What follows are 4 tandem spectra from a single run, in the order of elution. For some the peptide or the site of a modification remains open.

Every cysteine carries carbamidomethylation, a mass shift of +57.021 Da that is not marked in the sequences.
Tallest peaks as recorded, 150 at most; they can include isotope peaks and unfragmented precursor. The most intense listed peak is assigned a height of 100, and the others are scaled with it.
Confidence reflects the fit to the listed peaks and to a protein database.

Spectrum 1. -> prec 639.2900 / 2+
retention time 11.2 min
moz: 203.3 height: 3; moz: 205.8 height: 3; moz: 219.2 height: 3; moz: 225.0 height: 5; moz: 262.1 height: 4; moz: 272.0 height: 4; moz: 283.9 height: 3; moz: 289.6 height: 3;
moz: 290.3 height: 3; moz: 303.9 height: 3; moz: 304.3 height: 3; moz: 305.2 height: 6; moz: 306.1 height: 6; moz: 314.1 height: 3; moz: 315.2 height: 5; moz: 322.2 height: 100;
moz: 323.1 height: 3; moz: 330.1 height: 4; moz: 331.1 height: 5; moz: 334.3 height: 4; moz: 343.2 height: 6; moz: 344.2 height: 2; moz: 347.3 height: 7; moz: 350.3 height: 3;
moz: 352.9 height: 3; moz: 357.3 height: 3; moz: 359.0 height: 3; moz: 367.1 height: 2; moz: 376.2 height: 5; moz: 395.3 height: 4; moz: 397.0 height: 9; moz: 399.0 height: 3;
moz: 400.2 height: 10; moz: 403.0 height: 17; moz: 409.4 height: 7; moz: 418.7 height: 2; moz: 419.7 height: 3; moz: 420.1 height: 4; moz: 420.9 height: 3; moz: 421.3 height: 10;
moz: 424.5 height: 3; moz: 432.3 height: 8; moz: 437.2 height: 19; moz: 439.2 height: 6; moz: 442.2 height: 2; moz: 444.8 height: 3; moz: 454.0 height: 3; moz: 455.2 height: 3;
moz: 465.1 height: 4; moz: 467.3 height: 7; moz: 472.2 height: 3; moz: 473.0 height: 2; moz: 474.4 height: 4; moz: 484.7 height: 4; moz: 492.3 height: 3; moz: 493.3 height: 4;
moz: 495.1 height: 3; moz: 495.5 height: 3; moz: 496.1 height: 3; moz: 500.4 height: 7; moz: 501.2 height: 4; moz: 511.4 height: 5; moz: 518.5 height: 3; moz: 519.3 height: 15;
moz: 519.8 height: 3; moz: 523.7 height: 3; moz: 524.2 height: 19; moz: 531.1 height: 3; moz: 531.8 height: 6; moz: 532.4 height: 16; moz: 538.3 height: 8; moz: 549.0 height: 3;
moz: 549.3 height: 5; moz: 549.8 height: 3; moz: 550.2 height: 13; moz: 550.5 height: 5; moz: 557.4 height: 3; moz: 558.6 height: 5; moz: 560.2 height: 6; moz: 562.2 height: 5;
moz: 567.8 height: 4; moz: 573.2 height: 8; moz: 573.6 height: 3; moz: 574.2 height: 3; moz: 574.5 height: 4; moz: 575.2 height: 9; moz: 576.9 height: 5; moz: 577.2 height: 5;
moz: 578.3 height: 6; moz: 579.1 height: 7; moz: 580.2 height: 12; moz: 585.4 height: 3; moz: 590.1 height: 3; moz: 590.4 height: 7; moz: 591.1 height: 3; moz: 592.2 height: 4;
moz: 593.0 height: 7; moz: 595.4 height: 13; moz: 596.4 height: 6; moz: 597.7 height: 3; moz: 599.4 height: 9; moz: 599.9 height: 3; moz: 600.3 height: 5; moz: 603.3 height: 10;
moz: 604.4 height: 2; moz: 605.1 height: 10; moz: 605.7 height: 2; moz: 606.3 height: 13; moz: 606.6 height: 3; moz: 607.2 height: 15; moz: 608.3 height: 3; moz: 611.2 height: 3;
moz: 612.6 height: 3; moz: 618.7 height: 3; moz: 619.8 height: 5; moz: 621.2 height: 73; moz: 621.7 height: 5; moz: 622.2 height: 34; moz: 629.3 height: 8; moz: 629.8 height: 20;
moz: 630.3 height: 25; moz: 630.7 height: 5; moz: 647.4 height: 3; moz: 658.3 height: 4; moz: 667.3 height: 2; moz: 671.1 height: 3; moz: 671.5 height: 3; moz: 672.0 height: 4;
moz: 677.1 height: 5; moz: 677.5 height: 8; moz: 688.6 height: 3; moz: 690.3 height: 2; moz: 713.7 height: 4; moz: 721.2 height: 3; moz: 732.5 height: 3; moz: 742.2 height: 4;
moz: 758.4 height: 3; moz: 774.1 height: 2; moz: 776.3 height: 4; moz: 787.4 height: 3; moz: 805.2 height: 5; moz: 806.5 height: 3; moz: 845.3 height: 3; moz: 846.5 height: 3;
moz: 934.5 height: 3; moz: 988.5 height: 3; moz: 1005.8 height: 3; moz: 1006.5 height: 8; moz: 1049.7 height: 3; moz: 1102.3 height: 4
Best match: AEAAEQASSEQR selected as M+1 - 99%
Taxon: Prymnesium parvum
Peak annotations: [(343.2, "b4"), (432.3, "y3"), (472.2, "b5"), (519.3, "y4"), (603.3, "y11^2"), (606.3, "y5"), (629.8, "parent-H2O^2"), (758.4, "b8"), (845.3, "b9"), (934.5, "y8")]

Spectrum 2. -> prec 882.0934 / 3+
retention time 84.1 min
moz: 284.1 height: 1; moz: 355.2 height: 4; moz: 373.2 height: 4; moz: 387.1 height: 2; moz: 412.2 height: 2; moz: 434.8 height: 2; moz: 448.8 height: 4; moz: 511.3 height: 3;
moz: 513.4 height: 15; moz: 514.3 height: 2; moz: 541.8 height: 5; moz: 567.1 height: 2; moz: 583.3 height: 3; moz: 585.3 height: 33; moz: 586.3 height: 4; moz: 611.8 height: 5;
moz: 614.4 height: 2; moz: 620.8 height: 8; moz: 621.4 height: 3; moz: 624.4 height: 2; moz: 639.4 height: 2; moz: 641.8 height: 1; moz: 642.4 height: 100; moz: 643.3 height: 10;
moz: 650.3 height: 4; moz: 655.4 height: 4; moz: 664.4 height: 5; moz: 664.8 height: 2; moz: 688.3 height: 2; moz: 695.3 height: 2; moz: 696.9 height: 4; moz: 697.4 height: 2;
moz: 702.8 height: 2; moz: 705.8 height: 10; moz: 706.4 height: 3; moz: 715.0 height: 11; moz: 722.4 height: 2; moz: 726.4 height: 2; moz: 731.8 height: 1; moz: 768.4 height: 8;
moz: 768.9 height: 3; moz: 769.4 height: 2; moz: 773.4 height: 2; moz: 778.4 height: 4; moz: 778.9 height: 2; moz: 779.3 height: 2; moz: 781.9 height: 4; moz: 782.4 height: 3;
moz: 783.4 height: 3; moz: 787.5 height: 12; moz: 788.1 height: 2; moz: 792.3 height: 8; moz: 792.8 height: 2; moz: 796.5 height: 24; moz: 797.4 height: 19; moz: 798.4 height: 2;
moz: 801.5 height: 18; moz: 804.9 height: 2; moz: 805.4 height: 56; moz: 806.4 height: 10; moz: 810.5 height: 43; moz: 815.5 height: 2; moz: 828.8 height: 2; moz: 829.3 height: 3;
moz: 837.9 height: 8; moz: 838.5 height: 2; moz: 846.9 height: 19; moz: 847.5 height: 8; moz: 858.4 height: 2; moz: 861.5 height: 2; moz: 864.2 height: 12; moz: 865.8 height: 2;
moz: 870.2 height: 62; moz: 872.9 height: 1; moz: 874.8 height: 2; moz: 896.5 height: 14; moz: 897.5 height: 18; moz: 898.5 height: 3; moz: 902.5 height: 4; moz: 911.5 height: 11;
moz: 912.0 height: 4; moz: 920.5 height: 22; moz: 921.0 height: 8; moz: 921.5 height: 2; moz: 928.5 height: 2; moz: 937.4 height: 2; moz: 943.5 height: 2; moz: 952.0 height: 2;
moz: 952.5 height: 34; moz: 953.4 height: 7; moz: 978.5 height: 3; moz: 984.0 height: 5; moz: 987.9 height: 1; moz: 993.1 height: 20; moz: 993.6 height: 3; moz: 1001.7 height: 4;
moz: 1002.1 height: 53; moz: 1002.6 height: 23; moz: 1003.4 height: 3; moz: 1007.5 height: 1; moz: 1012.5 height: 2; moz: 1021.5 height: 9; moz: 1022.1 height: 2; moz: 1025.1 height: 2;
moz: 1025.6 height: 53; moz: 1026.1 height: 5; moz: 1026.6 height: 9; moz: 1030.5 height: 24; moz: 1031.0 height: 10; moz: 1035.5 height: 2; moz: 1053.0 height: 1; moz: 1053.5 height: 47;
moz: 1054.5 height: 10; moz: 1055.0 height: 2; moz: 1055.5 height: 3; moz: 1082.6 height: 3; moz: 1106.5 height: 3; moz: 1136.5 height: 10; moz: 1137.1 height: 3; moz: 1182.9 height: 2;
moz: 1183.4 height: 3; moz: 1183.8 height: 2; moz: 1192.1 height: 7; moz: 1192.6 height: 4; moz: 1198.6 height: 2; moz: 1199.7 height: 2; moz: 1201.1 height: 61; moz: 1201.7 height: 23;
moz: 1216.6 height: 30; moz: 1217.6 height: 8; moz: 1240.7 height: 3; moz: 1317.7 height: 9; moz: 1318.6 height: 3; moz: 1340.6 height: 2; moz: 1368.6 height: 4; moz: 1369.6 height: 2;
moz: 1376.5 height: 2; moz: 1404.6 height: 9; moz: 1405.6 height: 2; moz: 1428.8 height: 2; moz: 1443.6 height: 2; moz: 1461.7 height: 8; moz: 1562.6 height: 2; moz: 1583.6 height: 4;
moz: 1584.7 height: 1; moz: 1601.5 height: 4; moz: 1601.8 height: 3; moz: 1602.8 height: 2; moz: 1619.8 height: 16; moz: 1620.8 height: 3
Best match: no reliable match

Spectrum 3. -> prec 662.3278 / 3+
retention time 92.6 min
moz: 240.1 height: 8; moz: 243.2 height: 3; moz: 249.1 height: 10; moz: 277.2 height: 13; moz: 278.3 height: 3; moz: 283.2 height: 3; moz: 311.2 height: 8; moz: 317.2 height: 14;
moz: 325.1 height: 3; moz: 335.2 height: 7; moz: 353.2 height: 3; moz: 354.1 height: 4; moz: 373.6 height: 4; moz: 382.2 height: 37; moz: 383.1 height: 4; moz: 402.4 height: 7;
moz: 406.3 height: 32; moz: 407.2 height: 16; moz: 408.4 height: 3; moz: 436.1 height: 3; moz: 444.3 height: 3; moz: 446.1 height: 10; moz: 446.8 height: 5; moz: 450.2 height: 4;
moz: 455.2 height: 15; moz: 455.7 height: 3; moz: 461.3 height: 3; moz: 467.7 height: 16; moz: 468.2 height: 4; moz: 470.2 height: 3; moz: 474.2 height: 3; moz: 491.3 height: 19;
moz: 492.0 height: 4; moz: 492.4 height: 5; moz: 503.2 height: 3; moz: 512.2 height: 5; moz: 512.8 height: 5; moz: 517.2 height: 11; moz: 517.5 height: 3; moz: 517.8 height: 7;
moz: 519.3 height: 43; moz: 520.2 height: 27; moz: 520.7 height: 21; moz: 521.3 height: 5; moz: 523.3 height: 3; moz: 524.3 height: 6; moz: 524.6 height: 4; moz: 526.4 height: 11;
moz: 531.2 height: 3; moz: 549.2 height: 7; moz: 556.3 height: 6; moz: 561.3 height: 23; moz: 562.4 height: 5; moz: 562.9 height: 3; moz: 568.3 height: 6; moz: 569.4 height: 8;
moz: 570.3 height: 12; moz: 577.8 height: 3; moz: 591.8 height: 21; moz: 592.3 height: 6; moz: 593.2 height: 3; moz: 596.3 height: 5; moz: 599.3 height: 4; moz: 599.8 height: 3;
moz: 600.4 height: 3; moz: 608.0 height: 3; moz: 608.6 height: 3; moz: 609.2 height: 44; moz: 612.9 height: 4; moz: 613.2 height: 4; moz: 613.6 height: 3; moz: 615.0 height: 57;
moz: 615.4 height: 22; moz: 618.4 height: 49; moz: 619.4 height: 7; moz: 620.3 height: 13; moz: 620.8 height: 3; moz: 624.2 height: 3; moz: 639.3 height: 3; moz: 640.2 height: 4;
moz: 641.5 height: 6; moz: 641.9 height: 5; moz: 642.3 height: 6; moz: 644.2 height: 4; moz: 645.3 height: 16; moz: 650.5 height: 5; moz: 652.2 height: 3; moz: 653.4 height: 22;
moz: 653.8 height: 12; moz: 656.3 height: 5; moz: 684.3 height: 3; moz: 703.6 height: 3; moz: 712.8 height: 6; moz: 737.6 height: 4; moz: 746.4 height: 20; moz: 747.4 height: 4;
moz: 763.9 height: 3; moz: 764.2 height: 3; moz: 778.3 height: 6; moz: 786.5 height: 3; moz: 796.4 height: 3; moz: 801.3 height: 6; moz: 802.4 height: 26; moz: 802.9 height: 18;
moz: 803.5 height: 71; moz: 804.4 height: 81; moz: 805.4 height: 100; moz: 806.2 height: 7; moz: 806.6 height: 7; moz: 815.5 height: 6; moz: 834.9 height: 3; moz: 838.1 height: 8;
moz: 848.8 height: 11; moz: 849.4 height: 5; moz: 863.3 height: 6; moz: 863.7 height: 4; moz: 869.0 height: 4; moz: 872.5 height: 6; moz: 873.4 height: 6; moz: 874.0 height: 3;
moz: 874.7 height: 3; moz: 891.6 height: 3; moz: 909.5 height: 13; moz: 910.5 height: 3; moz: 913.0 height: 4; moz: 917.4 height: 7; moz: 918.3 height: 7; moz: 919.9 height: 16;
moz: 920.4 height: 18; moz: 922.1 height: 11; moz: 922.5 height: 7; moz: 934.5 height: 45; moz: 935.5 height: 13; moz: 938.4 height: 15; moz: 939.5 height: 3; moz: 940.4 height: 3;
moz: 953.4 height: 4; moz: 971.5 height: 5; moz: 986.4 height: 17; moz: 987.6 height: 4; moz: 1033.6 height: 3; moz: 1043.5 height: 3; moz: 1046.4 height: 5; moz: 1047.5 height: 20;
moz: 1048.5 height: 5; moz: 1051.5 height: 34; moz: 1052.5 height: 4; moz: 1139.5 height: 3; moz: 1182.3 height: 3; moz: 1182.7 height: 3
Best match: AAPAAPADDGTIMGQGPFGLK - 99%
Taxon: Prymnesium parvum
Peptide ends: one end was not made by the enzyme
Peak annotations: [(240.1, "b3"), (311.2, "b4"), (317.2, "y3"), (382.2, "b5"), (383.1, "b5 isotope"), (467.7, "y9^2"), (526.4, "b12^2"), (561.3, "y5"), (562.4, "y5 isotope"), (591.8, "b13^2"), (618.4, "y6"), (619.4, "y6 isotope"), (620.3, "b14^2"), (746.4, "y7"), (747.4, "y7 isotope"), (802.4, "y16^2"), (803.5, "y8"), (838.1, "y17^2"), (919.9, "b20^2"), (922.1, "y19^2"), (934.5, "y9"), (935.5, "y9 isotope"), (938.4, "b11"), (939.5, "b11 isotope"), (1047.5, "y10"), (1048.5, "y10 isotope"), (1051.5, "b12"), (1052.5, "b12 isotope")]

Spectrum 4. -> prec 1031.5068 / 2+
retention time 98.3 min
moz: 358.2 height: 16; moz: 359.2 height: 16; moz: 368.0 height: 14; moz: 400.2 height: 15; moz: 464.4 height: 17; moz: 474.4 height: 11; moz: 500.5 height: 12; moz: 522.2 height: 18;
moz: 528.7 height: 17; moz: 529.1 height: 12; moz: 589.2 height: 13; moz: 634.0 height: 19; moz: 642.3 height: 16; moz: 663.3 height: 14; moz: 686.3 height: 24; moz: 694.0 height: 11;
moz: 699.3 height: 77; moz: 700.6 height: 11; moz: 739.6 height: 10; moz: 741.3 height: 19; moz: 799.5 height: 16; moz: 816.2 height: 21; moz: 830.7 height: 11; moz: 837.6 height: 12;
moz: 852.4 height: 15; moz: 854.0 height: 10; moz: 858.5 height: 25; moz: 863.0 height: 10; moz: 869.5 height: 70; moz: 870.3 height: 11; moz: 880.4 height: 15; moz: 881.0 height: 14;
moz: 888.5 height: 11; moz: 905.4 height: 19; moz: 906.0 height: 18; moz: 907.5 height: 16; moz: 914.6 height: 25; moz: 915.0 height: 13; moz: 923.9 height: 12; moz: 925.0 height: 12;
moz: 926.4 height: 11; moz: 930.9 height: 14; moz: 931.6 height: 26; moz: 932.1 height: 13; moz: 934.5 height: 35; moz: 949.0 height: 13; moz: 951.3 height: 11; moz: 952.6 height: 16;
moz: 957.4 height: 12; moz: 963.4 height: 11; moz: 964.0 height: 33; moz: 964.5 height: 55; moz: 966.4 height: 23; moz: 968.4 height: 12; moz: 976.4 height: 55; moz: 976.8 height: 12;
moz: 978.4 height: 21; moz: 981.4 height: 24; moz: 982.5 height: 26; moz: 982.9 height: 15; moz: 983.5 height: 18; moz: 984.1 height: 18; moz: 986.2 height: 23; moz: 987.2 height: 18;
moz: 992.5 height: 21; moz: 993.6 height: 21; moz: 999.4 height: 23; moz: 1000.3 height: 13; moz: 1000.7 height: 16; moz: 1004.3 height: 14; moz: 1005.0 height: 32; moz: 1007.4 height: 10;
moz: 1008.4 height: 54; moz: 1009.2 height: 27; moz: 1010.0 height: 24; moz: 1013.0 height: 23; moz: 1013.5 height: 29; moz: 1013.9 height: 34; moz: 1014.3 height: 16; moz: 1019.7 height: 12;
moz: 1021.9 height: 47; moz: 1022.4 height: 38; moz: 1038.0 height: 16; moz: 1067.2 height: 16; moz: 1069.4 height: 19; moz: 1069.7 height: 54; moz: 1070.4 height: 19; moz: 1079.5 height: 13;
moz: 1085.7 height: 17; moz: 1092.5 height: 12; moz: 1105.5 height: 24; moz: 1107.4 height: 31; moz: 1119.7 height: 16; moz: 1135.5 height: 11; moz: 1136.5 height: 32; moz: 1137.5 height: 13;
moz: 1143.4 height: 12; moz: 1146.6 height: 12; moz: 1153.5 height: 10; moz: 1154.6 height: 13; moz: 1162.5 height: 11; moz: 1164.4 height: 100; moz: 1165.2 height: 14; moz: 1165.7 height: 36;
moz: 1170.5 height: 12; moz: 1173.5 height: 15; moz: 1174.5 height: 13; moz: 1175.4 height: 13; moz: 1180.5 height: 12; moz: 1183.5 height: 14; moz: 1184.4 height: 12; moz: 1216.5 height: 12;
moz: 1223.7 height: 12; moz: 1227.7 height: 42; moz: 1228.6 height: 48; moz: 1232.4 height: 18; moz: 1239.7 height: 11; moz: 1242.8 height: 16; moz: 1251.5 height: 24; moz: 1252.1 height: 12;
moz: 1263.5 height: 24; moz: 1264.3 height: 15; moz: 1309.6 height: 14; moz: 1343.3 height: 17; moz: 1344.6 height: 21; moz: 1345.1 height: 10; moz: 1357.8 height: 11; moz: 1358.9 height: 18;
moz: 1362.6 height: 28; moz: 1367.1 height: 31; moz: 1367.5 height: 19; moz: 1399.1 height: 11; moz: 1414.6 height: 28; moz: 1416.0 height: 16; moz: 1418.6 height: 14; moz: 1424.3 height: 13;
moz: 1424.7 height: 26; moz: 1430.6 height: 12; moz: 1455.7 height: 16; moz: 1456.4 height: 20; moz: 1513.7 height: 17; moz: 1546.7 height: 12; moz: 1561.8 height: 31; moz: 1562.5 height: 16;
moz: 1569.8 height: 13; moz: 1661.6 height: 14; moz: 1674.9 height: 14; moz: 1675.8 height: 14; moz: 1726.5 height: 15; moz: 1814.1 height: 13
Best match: QTFDGGPMGTSLGLGLEQPR selected as M+1 - 85%; something else - 15%
Taxon: Prymnesium parvum
Peak annotations: [(359.2, "b3-H2O"), (400.2, "y3"), (529.1, "y4"), (589.2, "b6-NH3"), (642.3, "y5"), (686.3, "b7-NH3"), (699.3, "y6"), (816.2, "b8-H2O"), (852.4, "y8-NH3"), (869.5, "y8"), (870.3, "y8 isotope"), (964.5, "y9-H2O"), (982.5, "y9"), (1021.9, "parent-H2O^2"), (1069.7, "y10"), (1079.5, "b11"), (1227.7, "y12"), (1344.6, "b14-H2O"), (1362.6, "b14"), (1455.7, "y14"), (1569.8, "y16")]

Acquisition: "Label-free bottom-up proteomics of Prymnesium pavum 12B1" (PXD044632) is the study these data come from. Derived from Prymnesium parvum. Experimental condition: strain: 12B1; material: lyophilized cell pellet; extract: tryptic peptides (urea/SDS lysate). Proteins were cut into peptides with trypsin. These are CID spectra acquired on Orbitrap Fusion. MS2 resolution: low (0.5 m/z tolerance).